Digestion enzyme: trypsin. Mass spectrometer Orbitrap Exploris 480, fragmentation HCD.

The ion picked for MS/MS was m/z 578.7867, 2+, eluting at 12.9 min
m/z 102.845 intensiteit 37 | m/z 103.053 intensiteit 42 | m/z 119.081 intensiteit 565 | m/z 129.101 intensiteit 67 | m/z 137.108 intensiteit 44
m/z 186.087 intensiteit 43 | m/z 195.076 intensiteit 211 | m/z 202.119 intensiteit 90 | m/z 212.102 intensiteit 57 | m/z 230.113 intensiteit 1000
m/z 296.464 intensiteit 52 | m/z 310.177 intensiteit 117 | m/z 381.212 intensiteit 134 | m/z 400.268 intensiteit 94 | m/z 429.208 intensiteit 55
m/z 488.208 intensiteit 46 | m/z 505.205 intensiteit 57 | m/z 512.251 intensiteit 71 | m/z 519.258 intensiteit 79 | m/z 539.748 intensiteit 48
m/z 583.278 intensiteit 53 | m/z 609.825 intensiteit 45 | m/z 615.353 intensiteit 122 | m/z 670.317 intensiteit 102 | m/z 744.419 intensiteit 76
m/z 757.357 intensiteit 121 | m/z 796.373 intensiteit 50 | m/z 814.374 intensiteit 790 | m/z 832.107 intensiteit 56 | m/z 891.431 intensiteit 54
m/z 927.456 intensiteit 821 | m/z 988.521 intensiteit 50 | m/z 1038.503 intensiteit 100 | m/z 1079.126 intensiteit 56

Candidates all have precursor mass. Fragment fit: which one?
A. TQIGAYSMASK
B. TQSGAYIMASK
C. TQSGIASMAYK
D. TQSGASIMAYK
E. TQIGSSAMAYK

Answer: E, TQIGSSAMAYK. The b and y ion matches total 4 for A, 2 for B, 6 for C, 5 for D and 8 for E.

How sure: 99%
Matched peaks: b2 (230.113) | y9 (927.456) | y8 (814.374) | y3 (381.212) | y7 (757.357) | y2 (310.177) | y6 (670.317) | a2 (202.119) | y10-18^2 (519.258) | y4 (512.251) | y1-18 (129.101) | b2-18 (212.102) | y8-18 (796.373)